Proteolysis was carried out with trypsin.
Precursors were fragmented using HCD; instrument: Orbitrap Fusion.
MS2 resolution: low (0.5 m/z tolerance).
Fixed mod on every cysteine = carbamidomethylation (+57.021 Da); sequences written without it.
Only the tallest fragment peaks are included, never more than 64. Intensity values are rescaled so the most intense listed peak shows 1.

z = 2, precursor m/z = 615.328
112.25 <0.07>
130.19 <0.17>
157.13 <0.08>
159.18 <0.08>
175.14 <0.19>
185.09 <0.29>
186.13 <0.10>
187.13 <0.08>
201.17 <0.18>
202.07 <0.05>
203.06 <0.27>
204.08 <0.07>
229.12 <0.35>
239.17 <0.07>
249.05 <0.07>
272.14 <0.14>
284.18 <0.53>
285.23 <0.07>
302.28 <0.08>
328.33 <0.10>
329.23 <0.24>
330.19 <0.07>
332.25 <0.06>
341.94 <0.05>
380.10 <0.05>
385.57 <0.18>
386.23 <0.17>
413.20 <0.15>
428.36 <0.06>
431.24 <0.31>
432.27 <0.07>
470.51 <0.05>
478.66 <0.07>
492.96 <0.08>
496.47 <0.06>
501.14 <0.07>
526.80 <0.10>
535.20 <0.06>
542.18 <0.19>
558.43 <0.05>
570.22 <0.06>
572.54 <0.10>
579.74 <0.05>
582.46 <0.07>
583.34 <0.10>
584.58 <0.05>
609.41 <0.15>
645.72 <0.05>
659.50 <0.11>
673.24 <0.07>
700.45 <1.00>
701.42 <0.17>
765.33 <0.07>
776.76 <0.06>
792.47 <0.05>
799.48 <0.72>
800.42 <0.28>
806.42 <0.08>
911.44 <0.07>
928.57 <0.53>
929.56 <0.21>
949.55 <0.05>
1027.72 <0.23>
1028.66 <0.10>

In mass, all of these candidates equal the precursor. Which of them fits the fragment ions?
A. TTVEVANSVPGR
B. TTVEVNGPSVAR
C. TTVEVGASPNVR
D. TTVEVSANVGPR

Best fit: D
Count of matched b and y ions: 10 for A, 10 for B, 9 for C and 12 for D.

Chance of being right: 99%
Labelled peaks: {"157.13": "y1-18", "175.14": "y1 or a2", "185.09": "b2-18", "203.06": "b2", "272.14": "y2", "284.18": "b3-18", "302.28": "b3", "329.23": "y3", "413.20": "b4-18", "428.36": "y4", "431.24": "b4", "432.27": "b4 M+1", "542.18": "y5", "700.45": "y7", "701.42": "y7 M+1", "799.48": "y8", "800.42": "y8 M+1", "911.44": "y9-17", "928.57": "y9", "929.56": "y9 M+1", "1027.72": "y10", "1028.66": "y10 M+1"}